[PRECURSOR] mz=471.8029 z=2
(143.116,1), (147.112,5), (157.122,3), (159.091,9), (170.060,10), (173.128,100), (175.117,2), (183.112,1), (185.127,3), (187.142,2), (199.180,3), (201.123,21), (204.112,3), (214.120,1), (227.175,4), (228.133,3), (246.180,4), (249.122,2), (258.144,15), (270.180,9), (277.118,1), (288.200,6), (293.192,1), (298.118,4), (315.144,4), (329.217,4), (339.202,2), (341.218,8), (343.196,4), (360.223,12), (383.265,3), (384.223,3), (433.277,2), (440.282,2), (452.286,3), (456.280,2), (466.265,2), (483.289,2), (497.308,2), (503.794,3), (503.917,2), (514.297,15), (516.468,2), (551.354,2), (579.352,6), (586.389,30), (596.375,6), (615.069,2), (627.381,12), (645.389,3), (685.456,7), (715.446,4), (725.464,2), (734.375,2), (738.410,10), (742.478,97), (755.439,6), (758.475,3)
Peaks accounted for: 173.128 [a2+], 742.478 [y7+], 586.389 [y5+], 201.123 [b2+], 258.144 [b3+], 360.223 [y3+], 270.180 [LGV internal], 341.218 [LLN internal], 685.456 [y6+], 147.112 [y1+], 343.196 [y3-NH3+], 246.180 [y2+], 227.175 [LL internal], 199.180 [LL-CO internal], 383.265 [LGVL internal], 228.133 [LN internal], 452.286 [b5-H2O+], 339.202 [b4-H2O+], 456.280 [y4-NH3+], 440.282 [VLLN internal], 183.112 [b2-H2O+], 214.120 [NV internal]
Candidate: SLGVLLNVK (near certain)
PTMs: none
Matched intensity: 70%
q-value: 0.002
Neutral mass: 941.591 Da
Termini: one end was not made by the enzyme
Residues whose order the peaks leave open: S1-L2

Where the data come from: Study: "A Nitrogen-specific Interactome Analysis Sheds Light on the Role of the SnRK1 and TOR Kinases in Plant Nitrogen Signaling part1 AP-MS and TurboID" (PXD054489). The sample under study is from Arabidopsis thaliana. Conditions of this sample: strain: PSB-D cell culture; material: cell suspension culture cells. Proteins were subjected to digestion with trypsin. The mass spectrometer was Q Exactive.